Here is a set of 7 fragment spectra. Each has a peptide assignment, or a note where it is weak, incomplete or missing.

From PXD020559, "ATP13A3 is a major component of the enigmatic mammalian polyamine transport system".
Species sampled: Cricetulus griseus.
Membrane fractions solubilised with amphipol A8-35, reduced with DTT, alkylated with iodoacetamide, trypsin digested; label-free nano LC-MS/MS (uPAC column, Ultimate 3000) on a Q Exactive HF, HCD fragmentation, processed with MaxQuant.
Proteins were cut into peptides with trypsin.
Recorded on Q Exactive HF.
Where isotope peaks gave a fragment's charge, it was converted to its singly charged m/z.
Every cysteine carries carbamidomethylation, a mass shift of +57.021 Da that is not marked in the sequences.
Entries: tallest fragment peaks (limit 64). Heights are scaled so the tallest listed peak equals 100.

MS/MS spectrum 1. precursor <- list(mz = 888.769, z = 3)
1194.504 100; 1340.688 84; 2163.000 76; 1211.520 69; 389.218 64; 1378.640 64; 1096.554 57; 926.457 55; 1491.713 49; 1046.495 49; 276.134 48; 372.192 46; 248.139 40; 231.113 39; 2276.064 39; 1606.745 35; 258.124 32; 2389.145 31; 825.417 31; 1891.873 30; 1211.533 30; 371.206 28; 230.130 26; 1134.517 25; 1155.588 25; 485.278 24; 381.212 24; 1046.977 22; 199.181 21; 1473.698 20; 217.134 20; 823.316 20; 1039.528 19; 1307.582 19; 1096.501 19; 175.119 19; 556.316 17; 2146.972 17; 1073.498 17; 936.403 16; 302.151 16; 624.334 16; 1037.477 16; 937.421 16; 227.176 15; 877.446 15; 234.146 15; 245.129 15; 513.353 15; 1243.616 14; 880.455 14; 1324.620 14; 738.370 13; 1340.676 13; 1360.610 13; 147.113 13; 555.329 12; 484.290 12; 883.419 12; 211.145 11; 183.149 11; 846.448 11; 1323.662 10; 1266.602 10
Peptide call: QFLLAAEAVDDIPFGITSNSGVFSK + a potassium ion in place of a proton (+37.956 Da) (site open) 0.90
Marked peaks: 147.113: y1 +K, 234.146: y2 +S, 381.212: y3 +F, 624.334: y6 +SGV, 738.370: y7 +N, 825.417: y8 +S, 926.457: y9 +T, 1039.528: y10 +I, 1096.554: y11 +G, 1243.616: y12 +F, 1340.688: y13 +P, 1606.745: y15 +D(k)I, 1891.873: y18 +AVD, 1046.495: y20^2 +AE, 2163.000: y21 +A, 2276.064: y22 +L, 2389.145: y23 +L, 276.134: b2 +QF, 389.218: b3 +L, 1211.533: b11, 1324.620: b12 +I, 1323.662: y13-17, 1037.477: y20-18^2, 1073.498: y21-17^2, 258.124: b2-18, 371.206: b3-18, 372.192: b3-17, 484.290: b4-18, 485.278: b4-17, 555.329: b5-18, 556.316: b5-17, 1194.504: b11-17, 1307.582: b12-17, 248.139: a2, 183.149: int IP-28, 199.181: int LL-28, 211.145: int IP, 217.134: int PF-28, 227.176: int LL, 245.129: int PF, 302.151: int PFG

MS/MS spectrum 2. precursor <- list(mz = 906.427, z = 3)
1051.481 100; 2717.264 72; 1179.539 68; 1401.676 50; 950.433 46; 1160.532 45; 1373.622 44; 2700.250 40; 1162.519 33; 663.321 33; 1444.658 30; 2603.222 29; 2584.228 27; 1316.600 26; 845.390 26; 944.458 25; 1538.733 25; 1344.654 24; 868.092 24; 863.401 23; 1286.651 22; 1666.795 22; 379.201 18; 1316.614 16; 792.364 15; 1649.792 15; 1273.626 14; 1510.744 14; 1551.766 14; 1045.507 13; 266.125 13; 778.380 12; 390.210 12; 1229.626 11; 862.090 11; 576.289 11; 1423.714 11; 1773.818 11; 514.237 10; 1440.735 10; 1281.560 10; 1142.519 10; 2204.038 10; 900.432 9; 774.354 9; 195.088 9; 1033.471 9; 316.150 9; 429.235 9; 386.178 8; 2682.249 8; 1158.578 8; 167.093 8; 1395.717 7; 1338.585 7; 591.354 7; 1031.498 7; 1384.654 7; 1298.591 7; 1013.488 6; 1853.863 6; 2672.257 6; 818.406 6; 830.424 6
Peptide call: N(deam)NRQPYAVSELAGHQTSAESWGTGR 0.55; NN(deam)RQPYAVSELAGHQTSAESWGTGR 0.45
The fragments leave the site open.
Marked peaks under the best match: 390.210: y4, 576.289: y5 +W, 663.321: y6 +S, 792.364: y7 +E, 863.401: y8 +A, 950.433: y9 +S, 1051.481: y10 +T, 1179.539: y11 +Q, 1316.600: y12 +H, 1373.622: y13 +G, 1444.658: y14 +A, 1773.818: y17 +SEL, 2204.038: y21, 386.178: b3 +N(deam)NR, 514.237: b4 +Q, 774.354: b6 +PY, 845.390: b7 +A, 944.458: b8 +V, 1031.498: b9 +S, 1160.532: b10 +E, 1273.626: b11 +L, 1344.654: b12 +A, 1401.676: b13 +G, 1538.733: b14 +H, 1666.795: b15 +Q, 1033.471: y10-18, 1162.519: y11-17, 1298.591: y12-18, 2584.228: y24-18, 1013.488: b9-18, 1142.519: b10-18, 1384.654: b13-17, 1510.744: a14, 900.432: precursor-18^3, 2717.264: precursor, 167.093: int GH-28, 195.088: int GH, 266.125: int HQ, 316.150: int VSE, 429.235: int VSEL

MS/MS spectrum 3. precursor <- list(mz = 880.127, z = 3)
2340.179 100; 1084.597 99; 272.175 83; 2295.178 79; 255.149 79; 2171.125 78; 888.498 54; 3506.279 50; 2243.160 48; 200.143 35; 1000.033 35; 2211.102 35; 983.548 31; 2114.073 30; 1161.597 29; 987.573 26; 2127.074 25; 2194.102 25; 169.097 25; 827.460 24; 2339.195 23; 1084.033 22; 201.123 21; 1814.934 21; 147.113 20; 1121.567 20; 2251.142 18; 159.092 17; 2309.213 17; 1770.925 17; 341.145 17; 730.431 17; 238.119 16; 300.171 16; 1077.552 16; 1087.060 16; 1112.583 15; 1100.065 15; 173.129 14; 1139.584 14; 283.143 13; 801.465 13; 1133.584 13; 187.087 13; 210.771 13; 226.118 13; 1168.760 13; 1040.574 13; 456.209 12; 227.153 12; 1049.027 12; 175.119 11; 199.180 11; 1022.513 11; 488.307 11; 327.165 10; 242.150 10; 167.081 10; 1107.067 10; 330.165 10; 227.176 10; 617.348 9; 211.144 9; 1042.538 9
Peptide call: no reliable match

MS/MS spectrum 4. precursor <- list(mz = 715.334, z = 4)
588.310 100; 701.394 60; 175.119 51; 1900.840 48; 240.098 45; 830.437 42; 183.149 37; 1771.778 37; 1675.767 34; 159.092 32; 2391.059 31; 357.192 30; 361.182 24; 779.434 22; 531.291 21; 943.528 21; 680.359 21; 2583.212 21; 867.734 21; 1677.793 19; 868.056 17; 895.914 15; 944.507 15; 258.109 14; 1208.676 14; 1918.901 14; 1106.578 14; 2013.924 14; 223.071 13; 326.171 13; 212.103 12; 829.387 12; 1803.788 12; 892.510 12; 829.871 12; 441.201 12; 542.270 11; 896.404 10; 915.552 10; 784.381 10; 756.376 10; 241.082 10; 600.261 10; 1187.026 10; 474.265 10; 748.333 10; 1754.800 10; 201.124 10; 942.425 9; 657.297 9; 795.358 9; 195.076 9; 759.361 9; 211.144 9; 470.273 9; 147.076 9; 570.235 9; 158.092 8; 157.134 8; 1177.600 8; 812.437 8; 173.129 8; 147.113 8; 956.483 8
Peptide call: EQPLDDELKDAFQNAYLELGGLGER with a calcium ion in place of two protons (+37.947 Da); the site is not settled 0.90
Marked peaks: 175.119: y1 +R, 361.182: y3 +GE, 474.265: y4 +L, 531.291: y5 +G, 588.310: y6 +G, 701.394: y7 +L, 830.437: y8 +E, 943.528: y9 +L, 1106.578: y10 +Y, 1177.600: y11 +A, 895.914: y16^2, 1918.901: y17 +K, 759.361: y20^3 +DEL, 2391.059: y21 +D, 867.734: y23^3 +PL, 258.109: b2 +EQ, 158.092: y1-17, 812.437: y8-18, 1187.026: y21-18^2, 2583.212: y23-18, 240.098: b2-18, 241.082: b2-17, 183.149: int PL-28, 211.144: int PL, 326.171: int PLD, 441.201: int PLDD

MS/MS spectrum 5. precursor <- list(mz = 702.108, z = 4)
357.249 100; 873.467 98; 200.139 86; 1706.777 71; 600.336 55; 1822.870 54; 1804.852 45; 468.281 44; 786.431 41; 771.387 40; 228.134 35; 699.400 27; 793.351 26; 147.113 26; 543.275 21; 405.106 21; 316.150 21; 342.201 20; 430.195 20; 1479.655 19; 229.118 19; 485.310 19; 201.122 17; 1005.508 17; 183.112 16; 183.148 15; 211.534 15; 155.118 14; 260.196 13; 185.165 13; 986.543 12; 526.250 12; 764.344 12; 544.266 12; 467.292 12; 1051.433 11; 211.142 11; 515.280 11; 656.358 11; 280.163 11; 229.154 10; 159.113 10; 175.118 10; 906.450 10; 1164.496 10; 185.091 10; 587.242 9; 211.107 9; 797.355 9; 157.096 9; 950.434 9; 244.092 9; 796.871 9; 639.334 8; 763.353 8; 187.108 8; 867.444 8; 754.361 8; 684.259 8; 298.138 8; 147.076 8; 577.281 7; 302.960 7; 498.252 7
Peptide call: NLSDLIDLVPSLCEDLLSSVDQPLK and a sodium ion in place of a proton (+21.982 Da), position not fixed by the fragments 0.90
Marked peaks: 147.113: y1 +K, 260.196: y2 +L, 357.249: y3 +P, 485.310: y4 +Q, 600.336: y5 +D, 699.400: y6 +V, 786.431: y7 +S, 873.467: y8 +S, 986.543: y9 +L, 763.353: y13^2, 1822.870: y16 +PSL, 228.134: b2 +NL, 430.195: b4 +SD, 543.275: b5 +L, 656.358: b6 +I, 771.387: b7 +D, 1706.777: b15, 468.281: y4-17, 1804.852: y16-18, 211.107: b2-17, 298.138: b3-17, 526.250: b5-17, 639.334: b6-17, 754.361: b7-17, 867.444: b8-17, 200.139: a2, 515.280: a5, 157.096: int PS-28, 159.113: int SV-28, 183.112: int LS-18, 183.148: int PL-28, 185.091: int PS, 187.108: int SV, 201.122: int LS, 211.142: int PL, 229.118: int DL, 244.092: int DQ, 316.150: int LSD, 342.201: int DLI

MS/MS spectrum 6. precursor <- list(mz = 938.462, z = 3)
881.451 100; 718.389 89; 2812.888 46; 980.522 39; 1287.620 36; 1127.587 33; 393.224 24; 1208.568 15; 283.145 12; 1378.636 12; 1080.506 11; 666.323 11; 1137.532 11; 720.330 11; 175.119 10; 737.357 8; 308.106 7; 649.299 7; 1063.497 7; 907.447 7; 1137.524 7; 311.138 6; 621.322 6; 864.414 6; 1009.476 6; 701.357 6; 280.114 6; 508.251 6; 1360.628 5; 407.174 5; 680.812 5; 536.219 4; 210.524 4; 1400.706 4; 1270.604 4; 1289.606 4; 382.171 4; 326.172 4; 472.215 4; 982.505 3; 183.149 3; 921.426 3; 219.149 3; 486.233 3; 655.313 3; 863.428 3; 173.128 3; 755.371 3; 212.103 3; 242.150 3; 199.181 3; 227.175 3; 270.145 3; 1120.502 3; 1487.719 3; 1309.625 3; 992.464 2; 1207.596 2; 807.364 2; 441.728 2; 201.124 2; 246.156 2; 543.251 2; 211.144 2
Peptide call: ALAAAAADPESPEGGCSLAWRLTHLAR and a sodium ion in place of a proton (+21.982 Da), position not fixed by the fragments 0.40; another sequence or form 0.60
Marked peaks: 175.119: y1 +R, 246.156: y2 +A, 1137.532: y20^2, 1208.568: y22^2 +AA, 881.451: b10, 1270.604: y24-18^2, 863.428: b10-18

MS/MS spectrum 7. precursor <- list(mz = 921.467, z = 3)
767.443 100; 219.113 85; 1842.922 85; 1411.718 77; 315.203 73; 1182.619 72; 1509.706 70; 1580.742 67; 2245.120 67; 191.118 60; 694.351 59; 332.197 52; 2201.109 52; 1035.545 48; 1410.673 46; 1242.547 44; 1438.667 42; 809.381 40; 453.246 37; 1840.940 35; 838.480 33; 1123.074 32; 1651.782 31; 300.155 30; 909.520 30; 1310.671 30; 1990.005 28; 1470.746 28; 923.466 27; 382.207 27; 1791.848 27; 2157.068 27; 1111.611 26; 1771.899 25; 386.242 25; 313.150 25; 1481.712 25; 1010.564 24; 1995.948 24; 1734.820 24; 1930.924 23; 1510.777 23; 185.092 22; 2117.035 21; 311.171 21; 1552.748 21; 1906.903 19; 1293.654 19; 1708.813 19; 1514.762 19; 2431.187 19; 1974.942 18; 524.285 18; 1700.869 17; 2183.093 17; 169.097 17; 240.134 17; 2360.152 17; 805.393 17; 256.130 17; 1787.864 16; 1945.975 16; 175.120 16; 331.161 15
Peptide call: no reliable match